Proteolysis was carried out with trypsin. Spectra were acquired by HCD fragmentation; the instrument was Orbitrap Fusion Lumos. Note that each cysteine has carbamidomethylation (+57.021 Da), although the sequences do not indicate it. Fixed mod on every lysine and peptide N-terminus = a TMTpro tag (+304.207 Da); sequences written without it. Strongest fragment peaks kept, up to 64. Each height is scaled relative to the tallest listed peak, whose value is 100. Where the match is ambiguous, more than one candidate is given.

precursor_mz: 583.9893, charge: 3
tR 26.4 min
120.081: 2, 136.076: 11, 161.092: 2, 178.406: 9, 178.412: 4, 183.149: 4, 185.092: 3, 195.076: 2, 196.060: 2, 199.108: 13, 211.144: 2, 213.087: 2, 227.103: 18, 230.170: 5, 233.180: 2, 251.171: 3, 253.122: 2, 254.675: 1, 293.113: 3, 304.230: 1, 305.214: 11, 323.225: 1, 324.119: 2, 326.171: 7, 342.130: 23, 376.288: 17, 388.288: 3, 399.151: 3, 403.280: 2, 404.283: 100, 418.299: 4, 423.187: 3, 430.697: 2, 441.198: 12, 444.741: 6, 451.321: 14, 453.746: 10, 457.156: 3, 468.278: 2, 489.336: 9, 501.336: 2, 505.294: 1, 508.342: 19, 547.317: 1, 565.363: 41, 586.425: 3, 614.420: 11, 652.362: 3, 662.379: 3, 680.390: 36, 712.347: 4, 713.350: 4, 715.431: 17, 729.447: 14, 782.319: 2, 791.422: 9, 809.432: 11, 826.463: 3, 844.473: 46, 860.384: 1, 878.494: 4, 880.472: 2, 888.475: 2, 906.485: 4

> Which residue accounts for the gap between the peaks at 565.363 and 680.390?
Taking the difference yields 115.027, in agreement with aspartate (D), residue mass 115.027.

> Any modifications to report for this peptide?
No.

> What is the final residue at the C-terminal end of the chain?
Lysine [K].

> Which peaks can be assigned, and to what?
- internal PI-CO, 183.149
- internal DP-CO, 185.092
- internal PE-CO, 199.108
- internal PI, 211.144
- internal DP, 213.087
- internal PE, 227.103
- y2²⁺, 254.675
- tag ion, 305.214
- internal DPE-H2O, 324.119
- internal PID, 326.171
- internal DPE, 342.130
- a1, 376.288
- internal PEDG, 399.151
- b1, 404.283
- internal PIDD, 441.198
- y6-H2O²⁺, 444.741
- y1, 451.321
- y6²⁺, 453.746
- internal DDPE, 457.156
- b2, 501.336
- y2, 508.342
- y3, 565.363
- a3, 586.425
- b3, 614.420
- y4-H2O, 662.379
- y4, 680.390
- b4, 729.447
- y5-H2O, 791.422
- y5, 809.432
- b5-H2O, 826.463
- b5, 844.473
- y6-H2O, 888.475
- y6, 906.485

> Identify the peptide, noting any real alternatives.
VPIDDPEDGGK (0.99)

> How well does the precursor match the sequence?
The calculated m/z equals 583.9887; accordingly, the error equals +1.1 ppm.

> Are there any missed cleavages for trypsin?
None.

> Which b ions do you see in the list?
b1, b2, b3, b4 and b5.